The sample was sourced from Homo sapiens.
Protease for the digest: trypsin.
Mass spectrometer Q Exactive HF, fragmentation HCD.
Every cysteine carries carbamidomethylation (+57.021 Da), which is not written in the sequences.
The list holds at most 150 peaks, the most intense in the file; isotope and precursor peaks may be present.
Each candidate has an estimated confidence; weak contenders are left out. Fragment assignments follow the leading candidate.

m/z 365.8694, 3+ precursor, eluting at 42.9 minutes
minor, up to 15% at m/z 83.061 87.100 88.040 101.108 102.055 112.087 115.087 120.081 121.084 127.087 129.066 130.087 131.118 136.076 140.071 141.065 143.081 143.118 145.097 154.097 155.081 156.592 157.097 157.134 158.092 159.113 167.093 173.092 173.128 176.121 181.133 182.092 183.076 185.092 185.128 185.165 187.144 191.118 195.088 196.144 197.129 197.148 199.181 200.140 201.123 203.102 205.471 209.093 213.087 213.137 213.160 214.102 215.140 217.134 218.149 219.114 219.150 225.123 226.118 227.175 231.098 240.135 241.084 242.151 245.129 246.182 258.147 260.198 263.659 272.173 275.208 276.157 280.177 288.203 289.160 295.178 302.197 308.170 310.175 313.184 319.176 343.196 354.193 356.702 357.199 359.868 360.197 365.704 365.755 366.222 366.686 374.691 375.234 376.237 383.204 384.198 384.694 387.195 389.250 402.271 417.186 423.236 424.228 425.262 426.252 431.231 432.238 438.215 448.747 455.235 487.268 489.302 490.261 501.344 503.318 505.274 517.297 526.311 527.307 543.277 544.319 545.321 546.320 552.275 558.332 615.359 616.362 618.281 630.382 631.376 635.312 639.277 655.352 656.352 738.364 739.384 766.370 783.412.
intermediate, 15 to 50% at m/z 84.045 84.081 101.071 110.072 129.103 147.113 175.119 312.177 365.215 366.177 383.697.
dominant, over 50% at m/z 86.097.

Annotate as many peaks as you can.
m/z 175.119: y1 +R
m/z 312.177: y2 +H
m/z 156.592: y2++
m/z 425.262: y3 +L
m/z 213.137: y3++
m/z 526.311: y4 +T
m/z 263.659: y4++
m/z 655.352: y5 +E
m/z 783.412: y6 +Q
m/z 448.747: y7++ +L
m/z 158.092: y1-NH3
m/z 319.176: y5-H2O++
m/z 383.204: y6-H2O++
m/z 383.697: y6-NH3++
m/z 182.092: b2-H2O
m/z 183.076: b2-NH3
m/z 295.178: b3-H2O
m/z 423.236: b4-H2O
m/z 552.275: b5-H2O
m/z 101.071: a1
m/z 359.868: precursor-H2O+++
m/z 360.197: precursor-NH3+++
m/z 84.045: Imm-E-H2O
m/z 86.097: Imm-L/I
m/z 102.055: Imm-E
m/z 110.072: Imm-H
m/z 112.087: Imm-R-NH3
m/z 87.100: Imm-L/I M+1
m/z 176.121: y1 M+1
m/z 313.184: y2 M+1
m/z 384.198: y6-NH3++ M+1
m/z 656.352: y5 M+1

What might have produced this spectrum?
QALQETLHR, confident, 99%

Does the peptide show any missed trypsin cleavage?
None.

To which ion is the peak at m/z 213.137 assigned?
The ion observed at m/z 213.137 is y3++. It represents the last 3 residues (LHR), charge 2+.

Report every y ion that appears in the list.
y1, y2, y3, y4, y5, y6 and y7.

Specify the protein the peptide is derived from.
Unconventional myosin-IXb (MYO9B, Q13459), residues 946 to 954.